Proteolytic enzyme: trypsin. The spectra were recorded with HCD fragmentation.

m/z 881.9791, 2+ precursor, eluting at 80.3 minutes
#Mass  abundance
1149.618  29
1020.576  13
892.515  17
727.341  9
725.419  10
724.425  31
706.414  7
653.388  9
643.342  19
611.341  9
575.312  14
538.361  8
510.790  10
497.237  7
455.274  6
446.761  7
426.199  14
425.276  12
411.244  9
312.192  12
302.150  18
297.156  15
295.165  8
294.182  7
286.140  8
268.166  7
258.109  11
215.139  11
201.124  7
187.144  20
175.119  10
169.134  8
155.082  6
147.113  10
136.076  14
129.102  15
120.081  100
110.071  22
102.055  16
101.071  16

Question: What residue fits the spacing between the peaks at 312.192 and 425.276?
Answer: A residue mass of 113.084, that of leucine or isoleucine (L/I), matches the observed gap of 113.084.

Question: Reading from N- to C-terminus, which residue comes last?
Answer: Tyrosine, written Y.

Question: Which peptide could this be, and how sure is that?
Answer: LPTIIDAPAQEFATIY (probable, 90%)

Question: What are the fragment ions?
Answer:
120.08	imm. F
724.43	b7
1149.62	b11
187.14	int TI-CO
892.52	b9
102.06	imm. E
101.07	imm. Q
297.16	int PAQ
426.20	int PAQE
136.08	imm. Y
1020.58	b10
425.28	b4
312.19	b3
215.14	int TI
258.11	int QE
611.34	int PTIIDA
653.39	b6
295.17	y2
538.36	b5
294.18	b3-H2O
706.41	b7-H2O

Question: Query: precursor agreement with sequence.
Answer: theoretical_mz=881.9667; error=+14.0 ppm.